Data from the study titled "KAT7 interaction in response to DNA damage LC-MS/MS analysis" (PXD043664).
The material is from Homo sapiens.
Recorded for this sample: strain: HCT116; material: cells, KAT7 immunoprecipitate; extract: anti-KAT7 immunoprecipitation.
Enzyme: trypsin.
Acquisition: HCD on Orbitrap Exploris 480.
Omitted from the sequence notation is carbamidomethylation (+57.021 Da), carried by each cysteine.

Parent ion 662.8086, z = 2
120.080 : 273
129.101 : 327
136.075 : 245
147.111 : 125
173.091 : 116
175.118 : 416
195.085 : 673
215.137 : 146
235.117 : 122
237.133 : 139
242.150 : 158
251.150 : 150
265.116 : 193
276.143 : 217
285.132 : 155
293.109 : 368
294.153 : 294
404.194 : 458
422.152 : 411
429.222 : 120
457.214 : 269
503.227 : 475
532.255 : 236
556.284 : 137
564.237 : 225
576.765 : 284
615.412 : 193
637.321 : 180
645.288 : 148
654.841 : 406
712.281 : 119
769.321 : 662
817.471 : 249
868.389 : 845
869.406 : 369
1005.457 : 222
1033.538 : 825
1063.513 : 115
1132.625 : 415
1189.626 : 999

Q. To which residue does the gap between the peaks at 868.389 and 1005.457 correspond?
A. Observed difference: 137.068. Matching residue: histidine (H). Residue mass: 137.059.

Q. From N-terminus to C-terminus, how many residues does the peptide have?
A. The peptide has 11 residues.

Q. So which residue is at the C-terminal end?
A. It is arginine (R).

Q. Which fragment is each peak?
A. y1 +R (175.118); y6 (769.321); y7 +V (868.389); y8 +H (1005.457); y8^2+ (503.227); y9^2+ +F (576.765); b2 +TA (173.091); b4 +FH (457.214); b5 +V (556.284); a4 (429.222); F immonium (120.080)

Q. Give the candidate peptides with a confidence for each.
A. TAFHVTCAFDR (99%)

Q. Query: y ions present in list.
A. y1, y6, y7, y8 and y9.

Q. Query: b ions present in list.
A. b2, b4 and b5.

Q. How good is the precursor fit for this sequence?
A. Calc. m/z 662.8088, error -0.3 ppm.

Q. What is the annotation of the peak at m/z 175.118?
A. You are looking at y1 at m/z 175.118, which corresponds to the last residue (R), charge 1+.